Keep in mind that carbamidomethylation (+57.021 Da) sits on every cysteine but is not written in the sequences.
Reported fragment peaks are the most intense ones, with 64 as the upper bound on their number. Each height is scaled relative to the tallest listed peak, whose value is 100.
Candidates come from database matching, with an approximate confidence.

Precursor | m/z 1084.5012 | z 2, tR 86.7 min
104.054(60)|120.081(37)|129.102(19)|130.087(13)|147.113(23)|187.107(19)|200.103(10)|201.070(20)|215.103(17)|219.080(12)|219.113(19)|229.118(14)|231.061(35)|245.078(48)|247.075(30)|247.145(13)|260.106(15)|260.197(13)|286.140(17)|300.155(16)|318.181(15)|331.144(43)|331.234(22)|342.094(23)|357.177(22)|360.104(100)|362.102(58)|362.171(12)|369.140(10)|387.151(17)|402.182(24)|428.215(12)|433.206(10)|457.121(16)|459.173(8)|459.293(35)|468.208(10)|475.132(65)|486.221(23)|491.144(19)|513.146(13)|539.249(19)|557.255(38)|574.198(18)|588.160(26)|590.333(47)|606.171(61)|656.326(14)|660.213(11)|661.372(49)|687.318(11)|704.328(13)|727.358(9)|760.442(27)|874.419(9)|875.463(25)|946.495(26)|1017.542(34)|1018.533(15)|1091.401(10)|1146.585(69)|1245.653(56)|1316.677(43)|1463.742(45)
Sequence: MDDEDVFAVEAADVAMQAIK (confident, 99%)
Modified residues: none
Chemical formula: C92H146N22O34S2
Calculated mass: 2166.9813 Da
Mass error: +3.0 ppm
Explained intensity: 84%
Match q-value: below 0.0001
Source protein: Malate dehydrogenase (Oxaloacetate-decarboxylating) (HMPREF9195_00503, A0AA87NTG2)
Stretches of unproven order: M1-D2
Ion assignments:
* 104.054 = imm(M)
* 120.081 = imm(F)
* 129.102 = y1-H2O+
* 130.087 = y1-NH3+
* 147.113 = y1+
* 187.107 = internal DV-CO
* 200.103 = internal QA
* 215.103 = internal DV
* 219.080 = a2+
* 219.113 = internal FA
* 229.118 = internal VE
* 231.061 = internal DD
* 245.078 = internal DE
* 247.075 = b2+
* 247.145 = internal VF
* 260.106 = internal MQ
* 260.197 = y2+
* 286.140 = internal ADV
* 300.155 = internal AVE
* 318.181 = internal VFA
* 331.144 = internal AMQ
* 331.234 = y3+
* 342.094 = internal DDE-H2O
* 357.177 = internal AADV
* 360.104 = internal DDE
* 362.102 = b3+
* 362.171 = internal DVF
* 387.151 = internal EAAD
* 402.182 = internal AMQA
* 433.206 = internal DVFA
* 459.173 = internal DEDV
* 459.293 = y4+
* 475.132 = internal DDED
* 491.144 = b4+
* 588.160 = b5-H2O+
* 590.333 = y5+
* 606.171 = b5+
* 661.372 = y6+
* 760.442 = y7+
* 875.463 = y8+
* 946.495 = y9+
* 1017.542 = y10+
* 1146.585 = y11+
* 1245.653 = y12+
* 1316.677 = y13+
* 1463.742 = y14+

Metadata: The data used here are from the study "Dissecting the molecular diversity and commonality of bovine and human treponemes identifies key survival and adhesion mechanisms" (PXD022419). Conditions of this sample: material: cell pellet. The proteins underwent trypsin digestion. Spectrometer: Q Exactive.